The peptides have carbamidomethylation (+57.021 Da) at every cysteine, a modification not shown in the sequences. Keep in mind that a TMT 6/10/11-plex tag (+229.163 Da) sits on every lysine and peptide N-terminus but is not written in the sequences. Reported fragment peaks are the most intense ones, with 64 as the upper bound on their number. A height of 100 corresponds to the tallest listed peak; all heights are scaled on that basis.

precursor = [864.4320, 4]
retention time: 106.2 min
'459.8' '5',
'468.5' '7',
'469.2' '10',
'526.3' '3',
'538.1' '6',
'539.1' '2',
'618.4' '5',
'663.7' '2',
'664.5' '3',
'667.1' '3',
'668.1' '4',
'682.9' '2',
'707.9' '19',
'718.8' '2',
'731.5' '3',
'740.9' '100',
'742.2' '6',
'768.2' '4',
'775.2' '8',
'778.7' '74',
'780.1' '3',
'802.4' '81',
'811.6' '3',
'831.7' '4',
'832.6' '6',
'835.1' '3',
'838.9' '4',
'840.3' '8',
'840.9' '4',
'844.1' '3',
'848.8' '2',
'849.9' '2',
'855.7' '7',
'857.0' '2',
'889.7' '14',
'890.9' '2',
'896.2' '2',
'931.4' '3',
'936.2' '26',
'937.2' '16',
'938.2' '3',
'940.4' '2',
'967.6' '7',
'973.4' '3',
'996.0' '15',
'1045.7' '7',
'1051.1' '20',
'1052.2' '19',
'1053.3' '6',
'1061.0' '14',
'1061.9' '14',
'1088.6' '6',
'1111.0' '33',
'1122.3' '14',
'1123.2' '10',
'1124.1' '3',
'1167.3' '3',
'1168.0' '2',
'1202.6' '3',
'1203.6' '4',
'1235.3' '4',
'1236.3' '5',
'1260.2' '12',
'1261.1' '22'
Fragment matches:
538.1 → y4
539.1 → y4 isotope
667.1 → y5
768.2 → y6
775.2 → b12²⁺
889.7 → b14²⁺
936.2 → y8
937.2 → y8 isotope
996.0 → b16²⁺
1051.1 → y9
1061.0 → b17²⁺
1111.0 → b18²⁺
1122.3 → y10
1123.2 → y10 isotope
1202.6 → b20²⁺
1235.3 → y11
1260.2 → b21²⁺
Interpretation: IDPLTLDGLHMLNDPDMVLADPATEDTFR
Confidence: confident
Modified residues: only the fixed ones
Theoretical neutral mass: 3453.6999 Da
Bond coverage: 11 of 28
Source protein: CREB-regulated transcription coactivator 1 (Crtc1, Q68ED7)
Residues: 598-626
Species: Mus musculus
Residues whose order the peaks leave open: I1-L12, N13-D14, P15-D16, P22-A23, D26-R29

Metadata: The specimen is from Mus musculus. Digestion was done with trypsin. Fragmentation | CID. Fragment tolerance: 0.5 m/z.